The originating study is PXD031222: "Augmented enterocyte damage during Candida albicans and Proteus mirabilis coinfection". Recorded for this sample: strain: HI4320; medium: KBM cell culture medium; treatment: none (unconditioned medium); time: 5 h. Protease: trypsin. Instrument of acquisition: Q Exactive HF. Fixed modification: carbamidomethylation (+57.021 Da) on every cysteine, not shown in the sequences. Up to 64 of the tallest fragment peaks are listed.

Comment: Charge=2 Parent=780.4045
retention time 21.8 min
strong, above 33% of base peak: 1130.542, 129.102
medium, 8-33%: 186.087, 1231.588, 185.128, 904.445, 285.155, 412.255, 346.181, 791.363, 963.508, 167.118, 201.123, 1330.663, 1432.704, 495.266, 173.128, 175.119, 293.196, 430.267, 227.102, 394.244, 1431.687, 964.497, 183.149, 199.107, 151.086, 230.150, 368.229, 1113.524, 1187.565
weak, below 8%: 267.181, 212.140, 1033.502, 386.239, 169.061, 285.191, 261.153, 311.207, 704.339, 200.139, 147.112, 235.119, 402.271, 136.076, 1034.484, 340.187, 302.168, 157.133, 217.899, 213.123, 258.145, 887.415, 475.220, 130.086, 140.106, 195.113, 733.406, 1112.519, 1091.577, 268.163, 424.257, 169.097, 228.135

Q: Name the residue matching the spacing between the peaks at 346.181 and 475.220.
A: Subtraction gives 129.039, which matches the residue mass of glutamate (E) (129.043).

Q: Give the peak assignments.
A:
* 175.119 = y1 +R
* 346.181 = y3 +GN
* 475.220 = y4 +E
* 704.339 = y6 +TQ
* 791.363 = y7 +S
* 904.445 = y8 +L
* 1033.502 = y9 +E
* 1130.542 = y10 +P
* 1231.588 = y11 +T
* 1330.663 = y12 +V
* 1431.687 = y13 +T
* 230.150 = b2 +KT
* 430.267 = b4 +VT
* 887.415 = y8-NH3
* 1112.519 = y10-H2O
* 1113.524 = y10-NH3
* 212.140 = b2-H2O
* 213.123 = b2-NH3
* 311.207 = b3-H2O
* 412.255 = b4-H2O
* 402.271 = a4
* 173.128 = internal-TV-CO
* 199.107 = internal-TP
* 201.123 = internal-TV
* 227.102 = internal-PE
* 302.168 = internal-TVT
* 340.187 = internal-PEL

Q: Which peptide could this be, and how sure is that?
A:
#1 KTVTPELSTQEGNR (prob. 0.99)

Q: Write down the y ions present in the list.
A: y1, y3, y4, y6, y7, y8, y9, y10, y11, y12 and y13.

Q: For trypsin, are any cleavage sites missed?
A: 1 left uncut: after K1.